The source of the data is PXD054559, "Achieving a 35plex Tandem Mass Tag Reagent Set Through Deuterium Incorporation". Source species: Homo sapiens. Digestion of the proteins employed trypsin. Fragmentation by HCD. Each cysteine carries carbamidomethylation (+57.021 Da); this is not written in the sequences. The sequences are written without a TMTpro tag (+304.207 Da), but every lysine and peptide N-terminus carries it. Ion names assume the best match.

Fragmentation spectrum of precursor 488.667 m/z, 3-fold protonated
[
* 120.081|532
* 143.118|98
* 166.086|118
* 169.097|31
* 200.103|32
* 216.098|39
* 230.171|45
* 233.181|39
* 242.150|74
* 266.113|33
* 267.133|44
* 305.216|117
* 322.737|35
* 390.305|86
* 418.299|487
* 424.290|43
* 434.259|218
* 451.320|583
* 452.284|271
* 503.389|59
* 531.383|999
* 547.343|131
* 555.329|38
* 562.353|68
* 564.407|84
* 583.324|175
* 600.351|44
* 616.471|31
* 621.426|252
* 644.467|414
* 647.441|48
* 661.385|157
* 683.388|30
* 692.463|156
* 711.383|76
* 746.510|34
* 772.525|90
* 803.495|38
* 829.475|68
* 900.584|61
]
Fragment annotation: 200.103 is QA internal; 242.150 is IQ internal; 305.216 is whole tag; 390.305 is a1; 418.299 is b1; 451.320 is y1; 503.389 is a2; 531.383 is b2; 564.407 is y2; 616.471 is a3; 621.426 is y3; 644.467 is b3; 692.463 is y4; 772.525 is b4; 803.495 is y5-NH3; 900.584 is b6
Proposed peptide: LIIQAGIK (0.99)
Formula: C56[13C]14H124N12[15N]4O16
Matched intensity: 60%
Bonds covered: 7 of 7
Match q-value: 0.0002
Taxon: Homo sapiens
Measured neutral mass: 1462.979 Da
Stretches of unproven order: none